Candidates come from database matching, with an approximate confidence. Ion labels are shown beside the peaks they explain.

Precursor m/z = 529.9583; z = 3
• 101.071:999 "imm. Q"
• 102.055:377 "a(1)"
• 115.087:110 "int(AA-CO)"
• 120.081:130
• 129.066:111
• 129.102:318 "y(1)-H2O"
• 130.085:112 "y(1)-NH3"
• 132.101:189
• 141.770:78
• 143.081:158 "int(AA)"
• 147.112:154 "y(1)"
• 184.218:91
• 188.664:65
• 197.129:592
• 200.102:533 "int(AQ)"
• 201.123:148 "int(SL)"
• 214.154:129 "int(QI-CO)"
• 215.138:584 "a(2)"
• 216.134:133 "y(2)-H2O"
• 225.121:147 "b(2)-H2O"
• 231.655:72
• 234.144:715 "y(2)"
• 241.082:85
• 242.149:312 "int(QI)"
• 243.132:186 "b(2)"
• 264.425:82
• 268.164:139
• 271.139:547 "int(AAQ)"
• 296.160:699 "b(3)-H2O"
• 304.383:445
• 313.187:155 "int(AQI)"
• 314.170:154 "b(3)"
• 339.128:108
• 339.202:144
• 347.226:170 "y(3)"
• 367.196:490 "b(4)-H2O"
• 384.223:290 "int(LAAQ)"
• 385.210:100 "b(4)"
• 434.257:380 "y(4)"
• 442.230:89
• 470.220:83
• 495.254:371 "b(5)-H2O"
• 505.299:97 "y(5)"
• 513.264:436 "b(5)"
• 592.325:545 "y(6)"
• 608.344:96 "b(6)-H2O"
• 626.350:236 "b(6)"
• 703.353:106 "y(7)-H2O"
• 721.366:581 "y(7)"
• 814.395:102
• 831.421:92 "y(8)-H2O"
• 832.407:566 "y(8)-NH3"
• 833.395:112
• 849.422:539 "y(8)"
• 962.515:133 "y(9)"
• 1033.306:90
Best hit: ELAAQILQESASLSK
Est. probability: 0.99
Modifications: none
Chemical formula: C68H118N18O25
Mass error: +1.0 ppm
Backbone bonds with an ion: 13 of 14
Protein match: Amine oxidase (PCOR1329_LOCUS78935, A0ABN9XVK8)
Residues: 120-134
Stretches of unproven order: E1-L2

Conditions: The origin of the sample is Prorocentrum donghaiense. The sample: material: cells (field phytoplankton); setting: coastal sea, dinoflagellate bloom area; extract: tryptic peptides, high-pH reversed-phase fraction. The enzyme used for digestion was trypsin. MS instrument: Q Exactive HF | fragmentation: HCD.